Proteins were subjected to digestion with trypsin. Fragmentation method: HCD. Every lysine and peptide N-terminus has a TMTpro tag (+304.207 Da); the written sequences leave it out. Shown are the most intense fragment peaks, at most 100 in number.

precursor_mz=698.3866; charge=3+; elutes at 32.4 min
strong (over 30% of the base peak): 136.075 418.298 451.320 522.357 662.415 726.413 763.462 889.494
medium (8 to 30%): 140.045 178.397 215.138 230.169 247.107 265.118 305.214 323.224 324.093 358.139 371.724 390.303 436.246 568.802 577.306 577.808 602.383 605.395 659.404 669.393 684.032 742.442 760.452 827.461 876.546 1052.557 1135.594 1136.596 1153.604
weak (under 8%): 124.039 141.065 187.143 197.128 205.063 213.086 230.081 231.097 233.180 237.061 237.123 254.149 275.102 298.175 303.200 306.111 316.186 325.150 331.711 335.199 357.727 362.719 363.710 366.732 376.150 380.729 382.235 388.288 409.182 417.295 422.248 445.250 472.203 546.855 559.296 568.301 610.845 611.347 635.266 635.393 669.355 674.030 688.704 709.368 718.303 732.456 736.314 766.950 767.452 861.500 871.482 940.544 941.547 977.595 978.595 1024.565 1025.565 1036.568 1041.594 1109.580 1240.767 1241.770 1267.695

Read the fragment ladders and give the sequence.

A precursor at m/z 698.3866 with charge 3+ means a neutral mass of 2092.138 Da.

Stepping through the y ions from the C-terminus, beginning from water plus a proton (19.018):
y1 451.320: +432.302 = K(+304.21)
y2 522.357: +71.037 = A
y3 669.393: +147.036 = M(+15.99)
y4 726.413: +57.020 = G
y5 827.461: +101.048 = T
y6 940.544: +113.083 = L/I
y7 1041.594: +101.050 = T
From the final y ion to the full peptide (MH+): 1051.55 = a gap (residues unknown)

Stepping through the b ions from the N-terminus, beginning from a proton (1.007):
b1 418.298: +417.291 = L/I with the terminal +304.21
b3 602.383: +184.085 = a gap consistent with P + S
b4 659.404: +57.021 = G
b5 760.452: +101.048 = T
b6 889.494: +129.042 = E
b7 1052.557: +163.063 = Y
b8 1153.604: +101.047 = T

These steps get as far as L<184.085>GTEYTLTGM[Oxidation]AK, leaving the gaps open. Read L as L or I.

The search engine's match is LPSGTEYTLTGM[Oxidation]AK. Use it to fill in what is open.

184.085 Da is PS, whose residues add up to 184.085.
Calculated mass 2092.137 Da; observed 2092.138 Da.

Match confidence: 0.99
Peak assignments:
- b1, 418.298
- b6, 889.494
- y1, 451.320
- imm Y, 136.075
- y2, 522.357
- y4-CH4SO, 662.415
- y4, 726.413
- y5-CH4SO, 763.462
- b5, 760.452
- y5, 827.461
- b8-H2O+i, 1136.596
- b8-H2O, 1135.594
- b4, 659.404
- b5-H2O, 742.442
- b7, 1052.557
- b8, 1153.604
- b3, 602.383
- a1, 390.303
- y3, 669.393
- tag ion, 305.214
- y3-CH4SO, 605.395
- internal-YT-H2O, 247.107
- internal-YT, 265.118
- internal-TL, 215.138
- y6-CH4SO, 876.546
- y3-CH4SO(2+), 303.200
- b6-H2O, 871.482
- internal-TL-CO, 187.143
- y4-CH4SO(2+), 331.711
- y3(2+), 335.199
- a6, 861.500
- internal-GM[Oxidation], 205.063
- y10-NH3(2+), 709.368
- internal-PSGTE, 472.203
- y7-CH4SO+i, 978.595
- y7-CH4SO, 977.595
- internal-TLT, 316.186
- internal-TE, 231.097
- y6+i, 941.547
- y6, 940.544
- y7-NH3, 1024.565
- internal-TGM[Oxidation], 306.111
- a5, 732.456
- internal-TL-H2O, 197.128
- internal-TE-H2O, 213.086
- internal-TLT-H2O, 298.175
- internal-PSGTEY, 635.266
- internal-YT-CO, 237.123
- y4(2+), 363.710
- y7, 1041.594